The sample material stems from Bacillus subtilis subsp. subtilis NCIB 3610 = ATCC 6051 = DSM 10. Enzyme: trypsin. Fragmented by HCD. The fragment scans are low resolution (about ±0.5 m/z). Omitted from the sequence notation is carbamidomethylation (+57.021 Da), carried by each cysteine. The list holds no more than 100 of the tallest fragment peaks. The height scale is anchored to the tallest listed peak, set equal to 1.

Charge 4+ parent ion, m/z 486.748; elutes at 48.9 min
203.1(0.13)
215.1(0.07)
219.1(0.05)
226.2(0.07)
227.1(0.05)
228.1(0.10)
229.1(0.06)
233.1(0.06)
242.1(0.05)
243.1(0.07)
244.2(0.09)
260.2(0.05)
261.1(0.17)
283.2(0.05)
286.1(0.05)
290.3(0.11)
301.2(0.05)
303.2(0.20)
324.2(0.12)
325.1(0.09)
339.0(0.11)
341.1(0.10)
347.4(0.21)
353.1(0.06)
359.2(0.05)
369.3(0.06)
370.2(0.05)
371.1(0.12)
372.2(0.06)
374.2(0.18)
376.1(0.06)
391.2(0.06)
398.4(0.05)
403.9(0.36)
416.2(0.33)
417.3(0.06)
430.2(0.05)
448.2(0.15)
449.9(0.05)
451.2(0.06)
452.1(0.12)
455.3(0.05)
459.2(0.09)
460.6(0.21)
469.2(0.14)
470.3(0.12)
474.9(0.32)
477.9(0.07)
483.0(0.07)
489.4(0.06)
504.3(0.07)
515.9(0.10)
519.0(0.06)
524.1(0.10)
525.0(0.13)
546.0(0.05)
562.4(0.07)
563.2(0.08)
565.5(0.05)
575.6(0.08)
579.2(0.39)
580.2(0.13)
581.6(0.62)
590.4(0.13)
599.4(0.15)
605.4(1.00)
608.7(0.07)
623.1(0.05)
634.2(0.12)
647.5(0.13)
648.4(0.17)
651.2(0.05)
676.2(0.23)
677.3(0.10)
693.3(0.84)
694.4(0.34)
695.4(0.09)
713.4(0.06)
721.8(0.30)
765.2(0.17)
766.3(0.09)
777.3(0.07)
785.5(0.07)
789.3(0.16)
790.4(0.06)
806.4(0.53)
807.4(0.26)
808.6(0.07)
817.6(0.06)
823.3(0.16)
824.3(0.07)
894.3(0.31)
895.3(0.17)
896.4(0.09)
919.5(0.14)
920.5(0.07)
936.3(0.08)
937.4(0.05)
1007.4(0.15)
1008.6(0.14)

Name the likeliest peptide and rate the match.
MAGDKFDMEILNYIKR, almost certain

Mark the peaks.
  203.1 b2
  286.1 y2-17
  290.3 y4^2
  303.2 y2
  347.4 y5^2
  403.9 y6^2
  416.2 y3
  417.3 y3 13C
  515.9 y8-18^2
  525.0 y8^2
  579.2 y4
  580.2 y4 13C
  581.6 y14^3
  590.4 y9^2
  605.4 y15^3
  693.3 y5
  694.4 y5 13C
  721.8 y11^2
  765.2 b7
  766.3 b7 13C
  785.5 y12^2
  789.3 y6-17
  790.4 y6-17 13C
  806.4 y6
  807.4 y6 13C
  919.5 y7
  920.5 y7 13C

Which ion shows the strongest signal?
m/z 605.4 represents y15^3, namely the last 15 residues (AGDKFDMEILNYIKR), charge 3+.

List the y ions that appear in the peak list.
y2, y3, y4, y5, y6, y7, y8, y9, y11, y12, y14 and y15.

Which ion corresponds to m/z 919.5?
The annotation at m/z 919.5 is y7, which stands for the last 7 residues (ILNYIKR), charge 1+.